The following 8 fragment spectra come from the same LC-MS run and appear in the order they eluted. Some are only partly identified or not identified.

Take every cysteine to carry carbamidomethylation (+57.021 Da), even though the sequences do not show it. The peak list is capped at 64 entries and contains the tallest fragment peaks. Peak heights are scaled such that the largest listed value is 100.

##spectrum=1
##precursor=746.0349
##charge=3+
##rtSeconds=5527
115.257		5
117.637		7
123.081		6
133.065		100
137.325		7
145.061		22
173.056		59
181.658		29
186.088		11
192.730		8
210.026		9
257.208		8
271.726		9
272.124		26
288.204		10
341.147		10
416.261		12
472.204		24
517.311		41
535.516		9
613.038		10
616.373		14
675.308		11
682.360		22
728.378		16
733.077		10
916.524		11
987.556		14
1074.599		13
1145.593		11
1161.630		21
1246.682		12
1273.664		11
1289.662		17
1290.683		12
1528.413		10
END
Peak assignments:
1161.630  y10
1289.662  y12
1074.599  y9
288.204  y2
Match: WAEKMNGEAGSYLEGQPVIR selected as M+1, low, 60%

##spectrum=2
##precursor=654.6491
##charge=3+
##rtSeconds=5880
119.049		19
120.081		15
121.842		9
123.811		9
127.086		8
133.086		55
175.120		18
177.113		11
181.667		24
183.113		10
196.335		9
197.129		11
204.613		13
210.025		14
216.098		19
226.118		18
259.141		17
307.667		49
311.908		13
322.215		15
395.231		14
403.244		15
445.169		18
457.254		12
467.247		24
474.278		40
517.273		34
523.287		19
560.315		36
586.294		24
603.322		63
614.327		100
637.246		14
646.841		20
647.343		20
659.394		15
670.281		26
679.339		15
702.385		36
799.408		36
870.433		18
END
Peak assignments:
614.327  y6
307.667  y6++
799.408  y8
517.273  y5
670.281  b7
216.098  b3
175.120  y1
445.169  b5
259.141  y5++
Match: SGANDPQPPEVAGQPPSSAR, high, 90%
Calculated mass: 1960.9239 Da
Error: +0.8 ppm

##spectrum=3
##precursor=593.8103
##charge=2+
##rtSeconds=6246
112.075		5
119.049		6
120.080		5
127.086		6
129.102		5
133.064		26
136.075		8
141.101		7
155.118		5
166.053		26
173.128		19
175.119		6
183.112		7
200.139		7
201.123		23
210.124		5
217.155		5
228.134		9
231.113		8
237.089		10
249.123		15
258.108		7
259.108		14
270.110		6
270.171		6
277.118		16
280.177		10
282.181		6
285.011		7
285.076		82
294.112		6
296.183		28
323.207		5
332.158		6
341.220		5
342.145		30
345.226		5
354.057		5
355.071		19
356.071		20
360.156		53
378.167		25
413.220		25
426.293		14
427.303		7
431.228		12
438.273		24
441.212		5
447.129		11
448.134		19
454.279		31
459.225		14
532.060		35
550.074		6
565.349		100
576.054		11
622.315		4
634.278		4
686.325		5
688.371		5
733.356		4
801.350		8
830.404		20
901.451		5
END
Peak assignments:
166.053  y1
438.273  b4
237.089  y2
228.134  b2
200.139  a2
294.112  y3
341.220  b3
210.124  b2-H2O
323.207  b3-H2O
Match: QVLPALAAEGAM(+15.99), moderate, 65%

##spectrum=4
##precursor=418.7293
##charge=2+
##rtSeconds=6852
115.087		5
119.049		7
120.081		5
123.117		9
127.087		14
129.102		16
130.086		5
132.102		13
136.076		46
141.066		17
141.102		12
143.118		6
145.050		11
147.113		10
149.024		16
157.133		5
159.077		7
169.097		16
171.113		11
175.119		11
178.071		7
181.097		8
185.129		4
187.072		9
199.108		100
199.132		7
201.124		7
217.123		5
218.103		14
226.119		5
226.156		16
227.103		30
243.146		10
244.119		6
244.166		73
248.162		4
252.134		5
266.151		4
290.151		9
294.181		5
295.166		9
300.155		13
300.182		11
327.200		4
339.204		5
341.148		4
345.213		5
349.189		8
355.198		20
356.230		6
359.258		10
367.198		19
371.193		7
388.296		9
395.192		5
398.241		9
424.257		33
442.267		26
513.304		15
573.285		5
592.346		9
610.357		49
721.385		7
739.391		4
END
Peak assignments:
199.108  a2
244.166  y2
610.357  y6
424.257  y4-H2O
227.103  b2
442.267  y4
367.198  a4
129.102  y1-H2O
226.156  y2-H2O
169.097  internal PA
513.304  y5
141.102  internal PA-CO
147.113  y1
592.346  y6-H2O
721.385  y7-H2O
345.213  y3
395.192  b4
130.086  y1-NH3
266.151  internal PAP
327.200  y3-H2O
Match: PEPAPTPK, very high, 99%
Calculated mass: 835.4440 Da
Error: +0.1 ppm

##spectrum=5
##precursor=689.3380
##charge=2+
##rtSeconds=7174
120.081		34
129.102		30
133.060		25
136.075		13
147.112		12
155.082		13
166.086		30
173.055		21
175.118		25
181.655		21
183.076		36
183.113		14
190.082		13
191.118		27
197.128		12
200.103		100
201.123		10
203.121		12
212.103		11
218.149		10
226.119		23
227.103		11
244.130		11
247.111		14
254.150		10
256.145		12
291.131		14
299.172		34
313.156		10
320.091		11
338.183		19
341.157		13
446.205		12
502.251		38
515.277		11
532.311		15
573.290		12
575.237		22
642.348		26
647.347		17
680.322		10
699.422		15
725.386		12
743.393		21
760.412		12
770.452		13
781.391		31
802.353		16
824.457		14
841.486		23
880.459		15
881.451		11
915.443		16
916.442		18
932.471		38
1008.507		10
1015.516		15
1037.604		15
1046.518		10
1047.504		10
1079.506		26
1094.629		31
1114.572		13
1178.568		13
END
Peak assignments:
200.103  b2
932.471  y9
183.076  b2-NH3
299.172  b3
1079.506  y10
133.060  y1
173.055  y2-NH3
743.393  y7-NH3
916.442  y9-NH3 M+1
647.347  y6
915.443  y9-NH3
532.311  y5
291.131  y3
1114.572  y11-CH4SO
1178.568  y11
190.082  y2
446.205  b4
760.412  y7
320.091  internal M(+15.99)GD
515.277  y5-NH3
680.322  p-H2O++
Match: AQVM(+15.99)GDLDKLTGN, very high, 99%
Calculated mass: 1376.6606 Da
Error: +0.6 ppm

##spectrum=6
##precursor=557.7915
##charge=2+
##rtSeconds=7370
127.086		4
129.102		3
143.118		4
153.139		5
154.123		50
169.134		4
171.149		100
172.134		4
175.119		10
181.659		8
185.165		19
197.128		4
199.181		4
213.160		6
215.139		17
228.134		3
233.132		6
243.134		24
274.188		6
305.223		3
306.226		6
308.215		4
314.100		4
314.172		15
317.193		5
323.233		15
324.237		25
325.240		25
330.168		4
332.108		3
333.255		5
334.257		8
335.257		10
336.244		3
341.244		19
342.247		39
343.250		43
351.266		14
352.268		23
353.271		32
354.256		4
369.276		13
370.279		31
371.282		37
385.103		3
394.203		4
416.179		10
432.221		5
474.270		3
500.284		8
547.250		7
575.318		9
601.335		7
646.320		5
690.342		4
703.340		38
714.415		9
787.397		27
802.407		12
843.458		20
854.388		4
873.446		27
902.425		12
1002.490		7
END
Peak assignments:
787.397  y7
185.165  a2
902.425  y8
175.119  y1
575.318  y5
213.160  b2
690.342  y6
394.203  y7++
474.270  y4
Match: IVDPDTGIER, high, 90%
Calculated mass: 1113.5666 Da
Error: +1.7 ppm

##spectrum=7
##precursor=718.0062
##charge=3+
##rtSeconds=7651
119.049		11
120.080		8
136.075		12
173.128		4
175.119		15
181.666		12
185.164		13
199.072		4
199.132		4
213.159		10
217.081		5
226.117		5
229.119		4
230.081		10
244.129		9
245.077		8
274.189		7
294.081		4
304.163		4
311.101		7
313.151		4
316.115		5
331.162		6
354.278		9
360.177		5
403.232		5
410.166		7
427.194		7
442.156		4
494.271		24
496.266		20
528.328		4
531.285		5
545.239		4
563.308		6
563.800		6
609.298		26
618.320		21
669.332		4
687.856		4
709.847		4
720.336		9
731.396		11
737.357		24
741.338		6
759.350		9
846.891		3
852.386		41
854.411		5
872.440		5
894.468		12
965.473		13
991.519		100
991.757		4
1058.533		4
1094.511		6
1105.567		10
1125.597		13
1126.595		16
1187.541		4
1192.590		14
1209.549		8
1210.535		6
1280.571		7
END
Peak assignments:
852.386  y7
609.298  y5
737.357  y6
494.271  y4
175.119  y1
965.473  y8
185.164  a2
136.075  immonium Y
213.159  b2
720.336  y6-NH3
759.350  b8
274.189  y2
1280.571  y11
741.338  b8-H2O
1094.511  y9
872.440  b9
316.115  internal ADE
1187.541  b12
Match: IVESGGSELADELDQN(+0.98)GYVR, very high, 99%
Calculated mass: 2150.9968 Da
Error: -0.0 ppm

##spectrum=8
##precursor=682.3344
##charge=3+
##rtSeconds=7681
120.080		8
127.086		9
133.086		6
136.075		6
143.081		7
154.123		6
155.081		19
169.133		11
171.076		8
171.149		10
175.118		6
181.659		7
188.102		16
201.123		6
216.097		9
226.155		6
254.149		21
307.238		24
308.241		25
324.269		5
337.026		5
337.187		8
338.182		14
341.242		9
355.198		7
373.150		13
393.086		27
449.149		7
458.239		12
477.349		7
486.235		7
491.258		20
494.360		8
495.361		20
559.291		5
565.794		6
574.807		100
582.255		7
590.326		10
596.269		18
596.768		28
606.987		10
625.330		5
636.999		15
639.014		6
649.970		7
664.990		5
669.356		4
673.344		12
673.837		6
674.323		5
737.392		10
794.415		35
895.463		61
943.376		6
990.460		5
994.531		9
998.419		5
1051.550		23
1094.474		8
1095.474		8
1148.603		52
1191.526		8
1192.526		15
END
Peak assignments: no ion series assigned
Match: no reliable match

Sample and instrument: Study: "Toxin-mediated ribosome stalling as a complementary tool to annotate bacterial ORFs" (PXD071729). The sample is from Mycobacterium tuberculosis H37Rv. Peptides were generated by digestion with trypsin. What were the spectra measured on? Orbitrap Eclipse.